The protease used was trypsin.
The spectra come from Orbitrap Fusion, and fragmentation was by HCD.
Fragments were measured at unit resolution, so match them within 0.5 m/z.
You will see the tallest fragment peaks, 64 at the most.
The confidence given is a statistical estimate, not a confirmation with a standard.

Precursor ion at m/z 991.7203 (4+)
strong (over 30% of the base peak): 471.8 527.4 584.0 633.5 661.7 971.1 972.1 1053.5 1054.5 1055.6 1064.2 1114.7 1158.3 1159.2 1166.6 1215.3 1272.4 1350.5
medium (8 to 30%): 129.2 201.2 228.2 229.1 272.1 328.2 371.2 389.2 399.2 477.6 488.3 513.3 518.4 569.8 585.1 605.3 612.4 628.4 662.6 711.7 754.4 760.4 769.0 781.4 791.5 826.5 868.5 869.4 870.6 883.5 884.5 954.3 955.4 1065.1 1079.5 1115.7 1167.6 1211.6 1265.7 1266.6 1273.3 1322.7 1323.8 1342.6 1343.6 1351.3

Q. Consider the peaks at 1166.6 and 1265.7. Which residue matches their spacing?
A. The gap equals 99.1 and corresponds to valine (V), which has a residue mass of 99.1.

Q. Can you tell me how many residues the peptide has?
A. It has 37 residues.

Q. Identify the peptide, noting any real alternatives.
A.
- VQAEHSESGQLVGVDLSTGEPMVAAEMGVWDNYCVKK (0.99)

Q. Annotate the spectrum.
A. {"y6": 754.4, "y7": 869.4, "y8": 1055.6, "y10": 1211.6, "y11": 1342.6, "y19++": 1064.2, "y20++": 1114.7, "y21++": 1158.3, "y23++": 1272.4, "y25++": 1350.5, "b2": 228.2, "b7": 781.4, "b8": 868.5, "b10": 1053.5, "b10++": 527.4, "b11": 1166.6, "b11++": 584.0, "b12": 1265.7, "b12++": 633.5, "b13": 1322.7, "b13++": 661.7, "b14++": 711.7, "b15++": 769.0, "y1-H2O": 129.2, "y17++ or y27+++": 971.1, "y7 iso1": 870.6, "b10 iso1": 1054.5, "b11 iso1": 1167.6, "b12 iso1": 1266.6, "b13 iso1": 1323.8, "y11 iso1": 1343.6}

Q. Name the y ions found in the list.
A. y6, y7, y8, y10, y11, y19, y20, y21, y23 and y25.

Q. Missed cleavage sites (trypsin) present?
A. 1: after K36.

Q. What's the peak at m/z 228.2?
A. m/z 228.2 is labelled b2, which refers to the first 2 residues (VQ), charge 1+.